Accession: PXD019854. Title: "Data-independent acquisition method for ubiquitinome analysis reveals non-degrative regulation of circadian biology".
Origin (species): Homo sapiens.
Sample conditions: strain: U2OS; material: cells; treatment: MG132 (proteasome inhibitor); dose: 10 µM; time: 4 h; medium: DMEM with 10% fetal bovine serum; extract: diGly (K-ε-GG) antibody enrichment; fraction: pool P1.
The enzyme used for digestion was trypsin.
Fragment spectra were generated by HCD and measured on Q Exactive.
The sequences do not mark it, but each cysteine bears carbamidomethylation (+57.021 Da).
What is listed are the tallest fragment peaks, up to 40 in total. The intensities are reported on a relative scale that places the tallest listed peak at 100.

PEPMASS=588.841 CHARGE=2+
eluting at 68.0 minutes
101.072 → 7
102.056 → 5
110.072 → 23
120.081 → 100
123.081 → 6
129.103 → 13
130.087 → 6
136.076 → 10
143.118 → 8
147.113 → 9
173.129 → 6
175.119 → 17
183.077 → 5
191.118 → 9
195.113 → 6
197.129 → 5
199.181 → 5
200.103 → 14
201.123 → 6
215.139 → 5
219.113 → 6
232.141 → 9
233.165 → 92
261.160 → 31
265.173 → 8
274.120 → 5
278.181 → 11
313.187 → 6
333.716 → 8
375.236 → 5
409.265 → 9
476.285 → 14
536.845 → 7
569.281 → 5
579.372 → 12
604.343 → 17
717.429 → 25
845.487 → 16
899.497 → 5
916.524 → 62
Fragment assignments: Imm-Q = 101.072, Imm-F = 120.081, int. SI-CO = 173.129, y1 = 175.119, int. AQ = 200.103, int. SI = 201.123, a2 = 233.165, b2 = 261.160, int. IAQ = 313.187, y3 = 375.236, y4 = 476.285, y5 = 604.343, y6 = 717.429, y7 = 845.487, y8-NH3 = 899.497, y8 = 916.524
ID: FIAQLQTSIR
P(correct): 0.99
Theoretical neutral mass: 1175.6663 Da
Matched intensity: 69%
From protein: Polyamine-modulated factor 1 (PMF1, Q6P1K2)
Observed mass: 1175.667 Da